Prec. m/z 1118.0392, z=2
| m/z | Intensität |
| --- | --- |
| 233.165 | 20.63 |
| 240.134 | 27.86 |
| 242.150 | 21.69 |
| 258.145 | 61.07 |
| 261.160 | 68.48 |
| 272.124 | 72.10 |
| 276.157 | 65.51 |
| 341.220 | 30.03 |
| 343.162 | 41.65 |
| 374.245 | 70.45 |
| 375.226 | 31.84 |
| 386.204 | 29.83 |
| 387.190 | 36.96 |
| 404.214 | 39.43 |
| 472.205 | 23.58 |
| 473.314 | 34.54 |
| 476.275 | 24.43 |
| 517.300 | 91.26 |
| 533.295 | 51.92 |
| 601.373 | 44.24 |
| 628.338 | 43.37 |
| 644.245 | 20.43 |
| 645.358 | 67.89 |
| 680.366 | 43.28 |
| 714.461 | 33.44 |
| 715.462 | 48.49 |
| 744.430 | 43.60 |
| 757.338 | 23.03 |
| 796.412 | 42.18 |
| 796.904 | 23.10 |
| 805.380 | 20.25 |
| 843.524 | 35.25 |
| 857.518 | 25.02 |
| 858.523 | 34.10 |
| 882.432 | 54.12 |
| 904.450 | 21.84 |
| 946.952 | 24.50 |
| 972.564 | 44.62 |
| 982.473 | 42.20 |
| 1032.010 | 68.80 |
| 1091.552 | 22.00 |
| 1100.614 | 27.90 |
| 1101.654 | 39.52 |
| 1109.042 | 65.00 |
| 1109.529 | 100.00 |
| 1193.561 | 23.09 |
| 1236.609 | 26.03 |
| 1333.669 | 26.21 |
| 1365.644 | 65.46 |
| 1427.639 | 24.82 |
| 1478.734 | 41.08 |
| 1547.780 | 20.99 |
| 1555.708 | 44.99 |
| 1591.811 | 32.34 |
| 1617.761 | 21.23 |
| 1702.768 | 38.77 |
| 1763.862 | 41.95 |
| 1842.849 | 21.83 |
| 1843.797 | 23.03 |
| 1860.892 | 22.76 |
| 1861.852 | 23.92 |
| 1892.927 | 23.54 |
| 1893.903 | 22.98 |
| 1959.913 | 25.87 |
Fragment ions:
276.157: y2 +EK
375.226: y3 +V
476.275: y4 +T
533.295: y5 +G
680.366: y6 +F
1236.609: y10
1365.644: y11 +E
1478.734: y12 +I
1591.811: y13 +L
796.412: y13^2
1763.862: y15 +GD
882.432: y15^2
1892.927: y16 +E
946.952: y16^2
982.473: y17^2 +A
1032.010: y18^2 +V
272.124: b3 +GDV
343.162: b4 +A
472.205: b5 +E
644.245: b7 +GD
757.338: b8 +L
1193.561: b11 +IEH[Carbamidomethyl]
1427.639: b13 +FS
1555.708: b14 +Q
1702.768: b15 +F
1959.913: b18 +GTV
258.145: y2-H2O
1842.849: b17-H2O
1843.797: b17-NH3
1109.042: parent-H2O^2
1109.529: parent-NH3^2
387.190: GTVE internal
Proposed sequence: GDVAEGDLIEH[Carbamidomethyl]FSQFGTVEK (0.90)
Modified residues: carbamidomethylation on H11 | Molecular formula: C98H147N25O35 | Theoretical neutral mass: 2234.0491 Da | Mass error: +6.6 ppm | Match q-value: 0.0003 | Residues the ladder does not order: G1-D2, G6-D7, F12-S13, E19-K20

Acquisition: Origin (species): Homo sapiens. Experimental condition: material: cells; extract: anti-Flag immunoprecipitation. Proteolysis was carried out with trypsin. Instrument: Q Exactive HF (fragmentation by HCD).